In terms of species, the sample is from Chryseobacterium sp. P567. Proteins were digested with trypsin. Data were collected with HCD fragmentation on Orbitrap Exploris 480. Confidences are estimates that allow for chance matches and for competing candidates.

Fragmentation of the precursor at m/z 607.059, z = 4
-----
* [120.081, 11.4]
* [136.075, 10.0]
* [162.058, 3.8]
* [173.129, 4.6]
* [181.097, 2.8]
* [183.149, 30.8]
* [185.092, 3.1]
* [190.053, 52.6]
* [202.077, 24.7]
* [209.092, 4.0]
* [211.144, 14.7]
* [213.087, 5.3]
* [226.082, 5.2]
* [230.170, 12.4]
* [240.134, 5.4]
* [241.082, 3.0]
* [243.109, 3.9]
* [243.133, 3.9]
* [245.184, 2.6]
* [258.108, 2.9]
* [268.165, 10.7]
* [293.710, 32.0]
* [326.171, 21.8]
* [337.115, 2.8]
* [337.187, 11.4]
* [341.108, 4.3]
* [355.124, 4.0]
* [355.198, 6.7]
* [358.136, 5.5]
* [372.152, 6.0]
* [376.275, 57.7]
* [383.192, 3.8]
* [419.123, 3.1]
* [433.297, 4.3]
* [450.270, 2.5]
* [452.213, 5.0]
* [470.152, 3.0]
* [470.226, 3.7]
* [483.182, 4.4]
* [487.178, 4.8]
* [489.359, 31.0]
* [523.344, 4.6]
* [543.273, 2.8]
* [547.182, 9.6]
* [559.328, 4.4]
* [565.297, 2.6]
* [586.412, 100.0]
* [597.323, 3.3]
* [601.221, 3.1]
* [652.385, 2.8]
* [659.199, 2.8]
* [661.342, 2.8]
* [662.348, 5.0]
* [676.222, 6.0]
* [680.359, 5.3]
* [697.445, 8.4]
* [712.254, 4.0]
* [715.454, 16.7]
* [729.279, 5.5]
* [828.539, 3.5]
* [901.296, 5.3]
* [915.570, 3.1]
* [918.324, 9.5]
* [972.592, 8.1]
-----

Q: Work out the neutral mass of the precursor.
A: Evaluating 4 × (m/z − 1.00728) gives 2424.207 Da.

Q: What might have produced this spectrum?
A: [Acetyl]-M[Oxidation]DNQENQPIDPLGSIEPLK[TMT6plex]
Chance of being right: 0.99
Competing matches: none

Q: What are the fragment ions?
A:
162.058,a1
183.149,int. PI-CO
185.092,int. DP-CO
190.053,b1
211.144,int. PI
213.087,int. DP
230.170,whole tag
241.082,b2-CH4SO
243.109,int. NQ
243.133,int. IE
245.184,y2^2
258.108,int. QE
268.165,int. PLG
293.710,y3^2
326.171,int. PID
355.124,b3-CH4SO
355.198,int. PLGS
358.136,int. DNQ
372.152,int. NQE
376.275,y1
383.192,int. DPLG
419.123,b3
483.182,b4-CH4SO
487.178,int. DNQE
489.359,y2
547.182,b4
586.412,y3
597.323,int. PLGSIE
659.199,b5-NH3
676.222,b5
697.445,y4-H2O
715.454,y4
828.539,y5
901.296,b7-NH3
915.570,y6
918.324,b7
972.592,y7